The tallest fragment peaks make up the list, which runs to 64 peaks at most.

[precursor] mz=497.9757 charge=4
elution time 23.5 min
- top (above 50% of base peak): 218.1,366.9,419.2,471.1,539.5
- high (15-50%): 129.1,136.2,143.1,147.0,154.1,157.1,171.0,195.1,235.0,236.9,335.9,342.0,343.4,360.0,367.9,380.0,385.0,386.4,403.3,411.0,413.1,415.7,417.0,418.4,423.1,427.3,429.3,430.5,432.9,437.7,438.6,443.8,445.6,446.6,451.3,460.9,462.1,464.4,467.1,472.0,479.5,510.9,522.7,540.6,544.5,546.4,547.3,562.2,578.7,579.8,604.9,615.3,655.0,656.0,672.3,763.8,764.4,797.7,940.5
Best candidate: SM[+15.9949]QTDTTMHGLSHQEAAK, secure
Theoretical neutral mass: 1987.8728 Da
Error: +0.5 ppm
Share of listed intensity explained: 28%
Bonds covered: 9 of 17
Order taken from the database: S1-M2, Q3-T4, D5-T7, G10-H13, E15-A16
Interpreted peaks:
539.5 → y10(2+)
471.1 → y9(2+) or y13(3+)
218.1 → y2
464.4 → b4
546.4 → y5
604.9 → y11(2+)
147.0 → y1
763.8 → y14(2+)
940.5 → y9
129.1 → y1-18
235.0 → b2
418.4 → y4
615.3 → b17(3+)
360.0 → y10(3+)
764.4 → b7-17

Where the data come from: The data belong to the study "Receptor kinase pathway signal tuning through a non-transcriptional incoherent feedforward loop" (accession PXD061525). Source organism: Arabidopsis thaliana. The study asks how CLE45 peptide signalling through the receptor kinase BAM3 regulates its downstream effector MAKR5 in Arabidopsis vascular development. MAKR5-GFP was immunoprecipitated from wild-type or bam3-2 backgrounds after mock or CLE45 treatment in three experiments (roots, seedlings, VISUAL-assay cotyledons). Interactors and MAKR5 phosphorylation were analysed by LC-MS/MS. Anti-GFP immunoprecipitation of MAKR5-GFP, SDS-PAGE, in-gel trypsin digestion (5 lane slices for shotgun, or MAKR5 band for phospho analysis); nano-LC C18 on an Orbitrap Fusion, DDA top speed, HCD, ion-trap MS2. Recorded for this sample: treatment: mock; material: cotyledons (VISUAL assay); time: 30 min treatment; extract: anti-GFP immunoprecipitate, MAKR5 gel band 60-100 kDa. Protein digestion was performed with trypsin. Acquired on Orbitrap Fusion. Fragment m/z values are accurate only to about 0.5.